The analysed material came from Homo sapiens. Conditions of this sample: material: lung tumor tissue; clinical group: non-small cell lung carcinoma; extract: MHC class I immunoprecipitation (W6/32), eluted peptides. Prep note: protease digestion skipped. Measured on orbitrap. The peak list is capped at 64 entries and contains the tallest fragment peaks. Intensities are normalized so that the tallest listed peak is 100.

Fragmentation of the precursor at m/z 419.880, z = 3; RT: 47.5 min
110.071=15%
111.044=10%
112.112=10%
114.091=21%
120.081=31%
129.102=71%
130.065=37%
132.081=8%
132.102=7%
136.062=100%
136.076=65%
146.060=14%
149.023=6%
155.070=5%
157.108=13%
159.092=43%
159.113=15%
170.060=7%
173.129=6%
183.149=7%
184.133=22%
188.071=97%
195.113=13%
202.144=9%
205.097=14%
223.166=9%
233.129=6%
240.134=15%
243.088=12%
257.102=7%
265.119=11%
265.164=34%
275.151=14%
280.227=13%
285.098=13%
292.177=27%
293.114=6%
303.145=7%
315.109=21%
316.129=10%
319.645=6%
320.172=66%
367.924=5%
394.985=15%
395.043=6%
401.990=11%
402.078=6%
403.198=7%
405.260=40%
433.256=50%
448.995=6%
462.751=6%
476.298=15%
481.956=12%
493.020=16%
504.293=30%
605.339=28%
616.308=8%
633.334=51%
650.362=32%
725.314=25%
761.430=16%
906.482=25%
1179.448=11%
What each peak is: {"y1": 205.097, "b2": 320.172, "b3": 433.256, "b4": 504.293, "b5": 633.334, "b6": 761.430, "b7^2": 462.751, "y2-H2O": 316.129, "b2-NH3": 303.145, "b5-NH3": 616.308, "b7-H2O": 906.482, "a2": 292.177, "a3": 405.260, "a4": 476.298, "a5": 605.339, "immonium Y": 136.076, "immonium W": 159.092}
Matches:
* RYLAEKYEW | confident
Molecular formula: C60H84N14O16 | Calculated monoisotopic mass: 1256.6190 Da | Explained intensity: 37% | Bond coverage: 7 of 8 | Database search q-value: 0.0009 | From protein: Elongation factor 2 (EEF2, P13639) | Protein positions: 633-641 | Neutral mass: 1256.618 Da